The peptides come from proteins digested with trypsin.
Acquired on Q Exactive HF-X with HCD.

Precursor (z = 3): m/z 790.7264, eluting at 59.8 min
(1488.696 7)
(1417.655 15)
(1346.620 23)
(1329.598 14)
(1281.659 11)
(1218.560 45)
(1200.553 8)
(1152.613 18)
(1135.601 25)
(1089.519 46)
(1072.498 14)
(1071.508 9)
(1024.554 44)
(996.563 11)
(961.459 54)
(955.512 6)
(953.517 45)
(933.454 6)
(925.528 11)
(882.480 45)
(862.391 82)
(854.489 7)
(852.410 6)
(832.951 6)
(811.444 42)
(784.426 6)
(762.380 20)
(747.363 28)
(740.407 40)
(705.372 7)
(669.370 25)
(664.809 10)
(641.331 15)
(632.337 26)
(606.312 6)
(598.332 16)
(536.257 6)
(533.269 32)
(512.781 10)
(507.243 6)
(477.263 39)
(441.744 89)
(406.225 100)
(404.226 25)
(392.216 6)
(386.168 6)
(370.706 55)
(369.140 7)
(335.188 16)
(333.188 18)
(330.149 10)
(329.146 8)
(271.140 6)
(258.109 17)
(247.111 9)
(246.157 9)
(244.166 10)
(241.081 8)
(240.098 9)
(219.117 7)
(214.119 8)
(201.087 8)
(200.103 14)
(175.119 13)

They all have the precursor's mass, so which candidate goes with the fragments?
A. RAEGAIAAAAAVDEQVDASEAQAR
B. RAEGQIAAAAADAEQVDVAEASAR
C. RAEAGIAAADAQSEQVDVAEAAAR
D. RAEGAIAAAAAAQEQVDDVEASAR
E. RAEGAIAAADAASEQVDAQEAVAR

RAEGAIAAAAAAQEQVDDVEASAR, option D. Matches (b and y ions) = 16 for A, 5 for B, 9 for C, 30 for D and 9 for E.

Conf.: 99%
Fragment matches: 175.12 (y_1), 246.16 (y_2), 333.19 (y_3), 404.23 (y_4), 533.27 (y_5), 632.34 (y_6), 747.36 (y_7), 862.39 (y_8), 961.46 (y_9), 1089.52 (y_10), 1218.56 (y_11), 1346.62 (y_12), 1417.66 (y_13), 1488.70 (y_14), 598.33 (b_6), 669.37 (b_7), 335.19 (b_7^2), 740.41 (b_8), 370.71 (b_8^2), 811.44 (b_9), 406.23 (b_9^2), 882.48 (b_10), 441.74 (b_10^2), 953.52 (b_11), 477.26 (b_11^2), 1024.55 (b_12), 512.78 (b_12^2), 1152.61 (b_13), 1281.66 (b_14), 641.33 (b_14^2), 1071.51 (y_10-H2O), 1072.50 (y_10-NH3), 536.26 (y_10-H2O^2), 1200.55 (y_11-H2O), 1329.60 (y_12-NH3), 664.81 (y_12-H2O^2), 854.49 (a_10), 925.53 (a_11), 996.56 (a_12), 200.10 (int. AQ), 201.09 (int. AE), 214.12 (int. AAA), 240.10 (int. QE-H2O), 258.11 (int. QE), 271.14 (int. AAQ), 329.15 (int. AQE), 386.17 (int. QEQ)